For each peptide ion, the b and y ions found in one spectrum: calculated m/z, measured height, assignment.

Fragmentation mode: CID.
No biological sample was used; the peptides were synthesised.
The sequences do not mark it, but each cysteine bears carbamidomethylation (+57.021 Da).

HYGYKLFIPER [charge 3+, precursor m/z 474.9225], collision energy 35
175.119	13	y1
201.111	2	y3++
257.653	2	y4++
261.111	16	b4++
301.130	25	b2
304.162	2	y2
325.158	2	b5++
331.187	1	y5++
358.151	2	b3
381.700	42	b6++
387.729	10	y6++
401.214	100	y3
451.777	5	y7++
455.235	30	b7++
511.777	34	b8++
514.298	47	y4
521.214	19	b4
560.303	2	b9++
561.819	35	y9++
624.824	14	b10++
643.351	58	y10++
649.309	38	b5
661.367	69	y5
762.393	9	b6
774.451	14	y6
909.462	2	b7
1022.546	2	b8

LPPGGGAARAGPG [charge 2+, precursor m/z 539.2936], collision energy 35
211.144	9	b2
301.151	1	y4
365.218	2	b4
422.240	3	b5
434.225	55	y11++
453.251	1	b11++
457.252	8	y5
479.261	2	b6
482.752	100	y12++
501.778	21	b12++
528.289	3	y6
550.298	1	b7
599.326	2	y7
621.336	1	b8
656.347	3	y8
713.369	3	y9
770.390	4	y10
867.443	79	y11
905.495	2	b11

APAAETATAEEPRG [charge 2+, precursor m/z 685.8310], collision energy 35
240.134	14	b3
311.171	15	b4
329.193	70	y3
440.214	29	b5
458.236	40	y4
466.228	1	y9++
541.262	19	b6
566.267	2	y11++
587.278	56	y5
601.786	2	y12++
612.299	31	b7
648.315	14	b13++
650.312	38	y13++
658.315	57	y6
713.346	11	b8
759.363	99	y7
784.384	16	b9
830.400	65	y8
913.426	31	b10
931.448	100	y9
1042.469	49	b11
1060.491	51	y10
1131.528	28	y11
1202.565	20	y12

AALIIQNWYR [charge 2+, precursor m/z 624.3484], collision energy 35
175.119	1	y1
256.166	27	b3
338.182	28	y2
369.250	45	b4
383.685	3	y5++
440.227	5	y6++
482.334	33	b5
496.769	18	y7++
524.262	18	y3
553.311	34	y8++
588.830	6	y9++
610.392	25	b6
638.305	41	y4
724.435	6	b7
766.363	65	y5
879.447	100	y6
910.515	14	b8
992.531	22	y7
1073.578	22	b9

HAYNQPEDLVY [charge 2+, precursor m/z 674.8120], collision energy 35
281.150	2	y2
478.199	8	b8++
534.741	48	b9++
584.275	100	b10++
614.268	9	b5
735.356	7	y6
840.363	1	b7
955.390	5	b8
1068.474	13	b9
1167.543	3	b10

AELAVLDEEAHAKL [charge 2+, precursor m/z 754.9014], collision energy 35
260.197	6	y2
314.171	19	b3
331.234	9	y3
385.208	22	b4
399.211	1	y7++
456.725	11	y8++
468.293	15	y4
484.277	31	b5
513.267	3	y9++
539.330	16	y5
562.801	8	y10++
589.788	8	b11++
597.361	17	b6
598.320	13	y11++
625.307	2	b12++
654.862	44	y12++
668.373	13	y6
689.354	26	b13++
712.388	10	b7
719.383	3	y13++
797.415	24	y7
841.430	6	b8
912.442	66	y8
970.473	9	b9
1025.526	100	y9
1041.510	10	b10
1124.595	38	y10
1178.569	24	b11
1195.632	15	y11
1249.606	30	b12
1308.716	3	y12

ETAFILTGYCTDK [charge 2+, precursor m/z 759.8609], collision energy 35
262.140	3	y2
302.135	3	b3
363.187	5	y3
449.203	8	b4
523.218	18	y4
535.763	1	y9++
562.287	17	b5
609.297	2	y10++
644.816	8	y11++
675.371	16	b6
686.281	25	y5
695.340	1	y12++
743.303	77	y6
776.419	7	b7
833.440	7	b8
844.351	74	y7
957.435	100	y8
996.504	9	b9
1070.519	37	y9
1156.534	4	b10
1217.587	10	y10
1257.582	4	b11
1288.624	4	y11
1372.609	6	b12

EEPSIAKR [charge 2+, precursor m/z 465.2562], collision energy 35
175.119	3	y1
259.092	10	b2
303.214	2	y2
336.214	100	y6++
374.251	9	y3
400.735	6	y7++
487.335	3	y4
574.367	3	y5
671.420	42	y6

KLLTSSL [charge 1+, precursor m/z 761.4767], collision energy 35
219.134	3	y2
242.186	5	b2
306.166	11	y3
355.270	45	b3
407.214	16	y4
456.318	58	b4
520.298	36	y5
543.350	83	b5
630.382	100	b6
633.382	29	y6

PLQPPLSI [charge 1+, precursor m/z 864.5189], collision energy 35
339.203	1	b3
429.271	3	y4
436.255	1	b4
526.324	100	y5
646.392	9	b6
654.382	4	y6
733.424	15	b7

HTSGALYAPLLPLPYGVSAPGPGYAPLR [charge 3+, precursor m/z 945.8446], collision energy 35
385.256	5	y3
387.219	2	y7++
456.293	4	y4
464.256	9	y9++
499.775	2	y10++
506.267	1	b10++
562.809	4	b11++
567.289	1	b6
611.335	2	b12++
619.356	2	y5
621.336	2	y13++
667.877	5	b13++
676.378	2	y6
716.403	1	b14++
730.352	6	b7
751.394	29	y15++
773.430	6	y7
797.935	3	b15++
801.389	21	b8
826.446	7	b16++
830.452	4	y8
856.462	32	y17++
875.980	34	b17++
898.442	2	b9
913.004	5	y18++
919.496	16	b18++
927.505	100	y9
955.015	1	b19++
998.542	13	y10
1003.541	3	b20++
1011.526	8	b10
1018.072	17	y20++
1032.052	3	b21++
1053.591	5	y21++
1085.574	16	y11
1109.089	2	b23++
1124.610	33	b11
1135.123	1	y22++
1184.642	2	y12
1190.620	12	b24++
1191.665	6	y23++
1226.139	20	b25++
1227.183	10	y24++
1241.664	3	y13
1334.747	19	b13
1501.780	6	y15
1711.917	3	y17
1909.022	4	b19

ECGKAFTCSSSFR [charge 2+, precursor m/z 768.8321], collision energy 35
290.081	7	b2
322.187	3	y2
347.102	1	b3
409.219	12	y3
422.685	3	y7++
475.197	10	b4
496.251	12	y4
521.210	1	b9++
531.737	1	y9++
546.234	10	b5
564.726	4	b10++
583.283	16	y5
595.785	13	y10++
608.242	4	b11++
624.296	29	y11++
681.776	7	b12++
693.302	19	b6
704.311	51	y12++
743.314	28	y6
794.350	3	b7
844.362	57	y7
954.381	4	b8
991.430	81	y8
1041.413	3	b9
1062.467	100	y9
1128.445	7	b10
1190.562	1	y10
1247.584	15	y11
1362.545	3	b12

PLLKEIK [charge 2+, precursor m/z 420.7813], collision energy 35
147.113	12	y1
211.144	30	b2
260.197	100	y2
324.228	7	b3
347.729	2	b6++
372.255	5	y6++
389.239	4	y3
452.323	9	b4
517.334	12	y4
581.366	90	b5
630.419	87	y5
694.450	27	b6
743.503	20	y6